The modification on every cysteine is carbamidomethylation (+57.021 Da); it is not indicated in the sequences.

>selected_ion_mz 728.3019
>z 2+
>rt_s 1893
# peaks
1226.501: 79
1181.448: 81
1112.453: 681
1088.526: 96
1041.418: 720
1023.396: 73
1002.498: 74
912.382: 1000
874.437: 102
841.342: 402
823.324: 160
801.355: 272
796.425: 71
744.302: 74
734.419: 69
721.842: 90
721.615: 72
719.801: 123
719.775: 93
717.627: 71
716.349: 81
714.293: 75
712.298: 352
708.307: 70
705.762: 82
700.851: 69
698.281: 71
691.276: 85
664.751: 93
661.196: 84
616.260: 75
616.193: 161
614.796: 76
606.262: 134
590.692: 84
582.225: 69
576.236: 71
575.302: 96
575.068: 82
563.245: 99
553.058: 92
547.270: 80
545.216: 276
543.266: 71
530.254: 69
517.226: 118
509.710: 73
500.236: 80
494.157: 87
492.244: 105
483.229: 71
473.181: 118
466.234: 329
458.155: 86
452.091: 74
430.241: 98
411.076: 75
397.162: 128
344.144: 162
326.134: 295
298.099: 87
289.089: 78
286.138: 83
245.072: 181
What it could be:
1. EDVAEAEMDGFSR (prob. 99%)
Modified residues: none | Monoisotopic mass: 1454.5984 Da | Precursor mass error: -6.3 ppm | Bonds covered: 7 of 12 | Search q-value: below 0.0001 | Measured neutral mass: 1454.589 Da
Peaks accounted for: b2 245.072 | int(DVA) 286.138 | b3-H2O 326.134 | b3 344.144 | b4-H2O 397.162 | y4 466.234 | y5-H2O 563.245 | y11++ 606.262 | y6 712.298 | precursor-NH3++ 719.775 | b7 744.302 | y7-H2O 823.324 | y7 841.342 | y8 912.382 | y9-H2O 1023.396 | y9 1041.418 | y10 1112.453

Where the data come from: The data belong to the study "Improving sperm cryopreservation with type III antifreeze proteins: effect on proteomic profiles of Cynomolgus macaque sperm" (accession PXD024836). Conditions of this sample: organism: Macaca fascicularis; material: sperm. Proteins were cut into peptides with trypsin. Instrument for these spectra: timsTOF Pro.